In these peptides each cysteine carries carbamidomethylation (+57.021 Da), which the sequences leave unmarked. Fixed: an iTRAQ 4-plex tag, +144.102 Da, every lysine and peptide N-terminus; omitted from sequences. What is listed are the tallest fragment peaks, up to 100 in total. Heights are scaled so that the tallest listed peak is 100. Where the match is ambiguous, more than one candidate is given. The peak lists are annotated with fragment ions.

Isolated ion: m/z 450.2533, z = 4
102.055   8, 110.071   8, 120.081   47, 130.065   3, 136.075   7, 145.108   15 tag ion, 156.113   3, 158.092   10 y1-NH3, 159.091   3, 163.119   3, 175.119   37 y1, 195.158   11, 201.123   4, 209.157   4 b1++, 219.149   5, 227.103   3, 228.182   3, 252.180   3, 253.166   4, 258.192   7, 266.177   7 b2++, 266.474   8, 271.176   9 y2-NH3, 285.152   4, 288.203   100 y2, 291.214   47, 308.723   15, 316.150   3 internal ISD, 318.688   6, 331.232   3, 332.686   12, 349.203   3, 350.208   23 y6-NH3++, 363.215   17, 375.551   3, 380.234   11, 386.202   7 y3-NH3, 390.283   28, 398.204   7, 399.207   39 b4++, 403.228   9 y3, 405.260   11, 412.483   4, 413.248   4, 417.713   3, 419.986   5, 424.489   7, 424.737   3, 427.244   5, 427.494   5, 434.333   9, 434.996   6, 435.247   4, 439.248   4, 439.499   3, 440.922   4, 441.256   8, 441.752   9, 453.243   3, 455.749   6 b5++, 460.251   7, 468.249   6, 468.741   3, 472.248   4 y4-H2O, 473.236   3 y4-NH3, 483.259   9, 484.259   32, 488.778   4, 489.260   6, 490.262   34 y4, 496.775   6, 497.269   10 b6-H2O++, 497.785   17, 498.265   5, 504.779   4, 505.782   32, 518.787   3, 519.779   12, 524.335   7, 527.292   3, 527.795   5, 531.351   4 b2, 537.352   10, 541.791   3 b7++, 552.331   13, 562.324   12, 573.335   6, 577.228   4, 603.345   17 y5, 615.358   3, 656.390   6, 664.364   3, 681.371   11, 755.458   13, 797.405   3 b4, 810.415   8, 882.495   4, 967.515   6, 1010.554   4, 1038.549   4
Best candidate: KNIDLTAIISDLR and a calcium ion in place of two protons (+37.947 Da), position not fixed by the fragments
Chance of being right: 90%
Protein match: Outer dense fiber protein 2 (Odf2, A3KGV1) | Protein's organism: Mus musculus | Precursor neutral mass: 1796.984 Da

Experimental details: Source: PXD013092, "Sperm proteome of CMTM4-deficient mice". Species: Mus musculus. Sample conditions: material: sperm; itraq mix: Cmtm4 knockout and wild type. The digestion used trypsin. Instrument of acquisition: Q Exactive.